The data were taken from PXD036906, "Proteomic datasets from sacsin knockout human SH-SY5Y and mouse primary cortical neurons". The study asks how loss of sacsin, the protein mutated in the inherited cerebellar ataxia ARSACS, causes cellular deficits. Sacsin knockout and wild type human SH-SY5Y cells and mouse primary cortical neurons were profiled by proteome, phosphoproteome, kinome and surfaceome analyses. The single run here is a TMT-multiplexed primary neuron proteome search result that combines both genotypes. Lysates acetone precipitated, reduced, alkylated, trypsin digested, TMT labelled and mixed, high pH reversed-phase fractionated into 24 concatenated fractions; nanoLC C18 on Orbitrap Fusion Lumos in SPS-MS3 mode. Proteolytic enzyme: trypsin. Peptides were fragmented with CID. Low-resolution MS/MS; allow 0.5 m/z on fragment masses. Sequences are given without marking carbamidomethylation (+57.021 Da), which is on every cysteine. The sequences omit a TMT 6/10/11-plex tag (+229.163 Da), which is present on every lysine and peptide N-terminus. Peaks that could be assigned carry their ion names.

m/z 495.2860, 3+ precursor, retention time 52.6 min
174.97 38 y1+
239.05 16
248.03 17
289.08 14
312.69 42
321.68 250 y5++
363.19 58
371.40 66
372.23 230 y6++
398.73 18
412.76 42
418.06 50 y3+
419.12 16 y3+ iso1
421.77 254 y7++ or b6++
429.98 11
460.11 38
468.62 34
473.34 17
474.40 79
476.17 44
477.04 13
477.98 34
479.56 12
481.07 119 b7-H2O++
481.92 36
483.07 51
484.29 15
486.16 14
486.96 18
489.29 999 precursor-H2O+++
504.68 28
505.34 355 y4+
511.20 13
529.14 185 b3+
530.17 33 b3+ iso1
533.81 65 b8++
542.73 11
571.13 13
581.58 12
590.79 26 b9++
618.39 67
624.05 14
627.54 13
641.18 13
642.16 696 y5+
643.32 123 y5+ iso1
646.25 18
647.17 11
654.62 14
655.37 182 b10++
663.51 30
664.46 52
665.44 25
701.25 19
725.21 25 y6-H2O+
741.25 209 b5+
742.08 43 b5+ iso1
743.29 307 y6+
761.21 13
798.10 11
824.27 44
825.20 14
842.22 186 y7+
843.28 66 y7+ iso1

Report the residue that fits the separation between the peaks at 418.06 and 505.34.
The match is serine (S): gap 87.28, residue mass 87.03.

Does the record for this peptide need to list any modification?
The answer is no.

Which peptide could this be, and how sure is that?
LSVIVTHSNER
Confidence: 99%

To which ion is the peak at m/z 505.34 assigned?
The signal at m/z 505.34 corresponds to y4+, namely the last 4 residues (SNER), charge 1+.

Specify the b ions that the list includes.
b3, b5, b8, b9 and b10.

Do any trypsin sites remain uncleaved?
No missed cleavages.

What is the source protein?
BAG family molecular chaperone regulator 1 (Bag1, Q60739), residues 154 to 164.